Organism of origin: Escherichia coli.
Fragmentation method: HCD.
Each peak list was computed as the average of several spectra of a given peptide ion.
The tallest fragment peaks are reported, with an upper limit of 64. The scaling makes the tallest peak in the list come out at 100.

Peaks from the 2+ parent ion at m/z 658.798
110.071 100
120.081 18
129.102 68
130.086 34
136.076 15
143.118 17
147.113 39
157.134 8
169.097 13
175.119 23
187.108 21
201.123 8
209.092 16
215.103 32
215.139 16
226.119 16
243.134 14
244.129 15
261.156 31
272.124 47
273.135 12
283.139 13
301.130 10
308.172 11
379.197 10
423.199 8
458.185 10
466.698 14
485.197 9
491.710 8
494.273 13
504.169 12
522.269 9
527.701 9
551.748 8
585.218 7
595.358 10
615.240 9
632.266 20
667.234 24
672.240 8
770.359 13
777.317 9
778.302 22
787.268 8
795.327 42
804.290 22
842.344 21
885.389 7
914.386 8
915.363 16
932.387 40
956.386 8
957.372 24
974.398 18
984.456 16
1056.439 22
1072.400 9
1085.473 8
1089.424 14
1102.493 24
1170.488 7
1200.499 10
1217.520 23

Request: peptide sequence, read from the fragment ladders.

Neutral precursor mass: 1315.581 Da, from m/z 658.798 at charge 2+.

y ladder as read from the C-terminus, with water plus a proton (19.018) as the base:
y1 147.113: +128.095 = K
y2 261.156: +114.043 = N
y ion 485.197: +224.041 = a gap that this step does not resolve
y ion 632.266: +147.069 = F
y ion 795.327: +163.061 = Y
y ion 932.387: +137.060 = H
y ion 1102.493: +170.106 = a gap (could be A + V, or G + L/I, in either order)
y ion 1217.520: +115.027 = D
Delta (MH+ - last y): 99.07 = V

b ions in order from the N-terminus, measured from a proton (1.007):
b2 215.103: +214.096 = a gap (could be D + V, in either order)
b3 272.124: +57.021 = G
b5 522.269: +250.145 = a gap (could be H + L/I, in either order)
b ion 1056.439: +534.170 = a gap that this step does not resolve
b ion 1170.488: +114.049 = N
What remains between the final b ion and the whole peptide (MH+, less water)? 128.09 = K

Given the precursor mass, the b ion at 272.124 and the y ion at 932.387 break bonds that are 113.09 apart: L/I

From these steps alone: VDGLHYF<224.041>NK. Read L as L or I.

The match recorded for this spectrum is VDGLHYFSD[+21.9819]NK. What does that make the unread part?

SD[+21.9819] accounts for the 224.041 gap (calc. 224.041).
Whole peptide: calculated 1315.581 Da, measured 1315.581.

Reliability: secure, 99%
Peak annotations: 147.113: y1 | 261.156: y2 | 485.197: y4 | 632.266: y5 | 795.327: y6 | 932.387: y7 | 466.698: y7²⁺ | 1102.493: y9 | 551.748: y9²⁺ | 1217.520: y10 | 215.103: b2 | 272.124: b3 | 522.269: b5 | 1056.439: b9 | 1170.488: b10 | 129.102: y1-H2O | 130.086: y1-NH3 | 615.240: y5-NH3 | 777.317: y6-H2O | 778.302: y6-NH3 | 914.386: y7-H2O | 915.363: y7-NH3 | 458.185: y7-NH3²⁺ | 1085.473: y9-NH3 | 1200.499: y10-NH3 | 187.108: a2 | 244.129: a3 | 494.273: a5 | 273.135: int HY-CO | 301.130: int HY | 308.172: int GLH | 423.199: int DGLH | 110.071: H immonium | 120.081: F immonium | 136.076: Y immonium